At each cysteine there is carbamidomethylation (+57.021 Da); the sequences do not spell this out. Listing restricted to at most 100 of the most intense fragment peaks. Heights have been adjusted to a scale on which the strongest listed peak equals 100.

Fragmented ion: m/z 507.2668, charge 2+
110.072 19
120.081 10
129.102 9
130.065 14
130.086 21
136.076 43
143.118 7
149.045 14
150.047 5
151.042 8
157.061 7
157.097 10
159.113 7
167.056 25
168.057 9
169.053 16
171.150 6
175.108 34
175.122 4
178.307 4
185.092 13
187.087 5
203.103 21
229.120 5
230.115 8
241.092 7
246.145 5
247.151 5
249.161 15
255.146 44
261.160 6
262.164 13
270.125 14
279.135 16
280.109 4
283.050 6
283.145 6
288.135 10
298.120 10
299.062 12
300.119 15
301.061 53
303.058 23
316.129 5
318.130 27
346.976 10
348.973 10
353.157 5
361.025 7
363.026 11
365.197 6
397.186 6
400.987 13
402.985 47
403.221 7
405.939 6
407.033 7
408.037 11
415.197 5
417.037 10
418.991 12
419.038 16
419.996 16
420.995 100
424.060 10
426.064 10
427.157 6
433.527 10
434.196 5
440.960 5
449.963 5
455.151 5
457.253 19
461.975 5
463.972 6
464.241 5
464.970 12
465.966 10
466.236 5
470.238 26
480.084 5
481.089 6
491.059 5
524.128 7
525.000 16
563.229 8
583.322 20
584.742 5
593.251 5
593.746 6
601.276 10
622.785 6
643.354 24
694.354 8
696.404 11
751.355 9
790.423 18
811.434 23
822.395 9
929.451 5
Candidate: TTDLISQHV
Chance of being right: 99%
Modifications: none; Molecular formula: C43H72N12O16; Calculated monoisotopic mass: 1012.5189 Da; Precursor error: +0.1 ppm; Bond coverage: 5 of 8; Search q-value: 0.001; Measured neutral mass: 1012.519 Da; Specificity: one end was not made by the enzyme; Residues the ladder does not order: S6-Q7, H8-V9
Matched peaks:
* 110.072 = Imm-H
* 175.108 = a2
* 185.092 = b2-18
* 203.103 = b2
* 255.146 = y2
* 300.119 = b3-18
* 318.130 = b3
* 365.197 = y3-18
* 470.238 = y4
* 583.322 = y5
* 696.404 = y6
* 811.434 = y7

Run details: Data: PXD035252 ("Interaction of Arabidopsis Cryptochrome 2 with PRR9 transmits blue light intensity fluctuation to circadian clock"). Derived from Arabidopsis thaliana. Sample conditions: genotype: PRR9:PRR9-GFP transgenic; material: seedlings; treatment: blue light 40 µmol m-2 s-1; time: 5 h blue light from ZT0 (ZT5); medium: MS medium with 3% sucrose; extract: GFP-Trap immunoprecipitation of PRR9-GFP, on-bead trypsin digest. Enzyme used for proteolysis: trypsin. MS2 spectra: HCD, acquired on Orbitrap Fusion Lumos.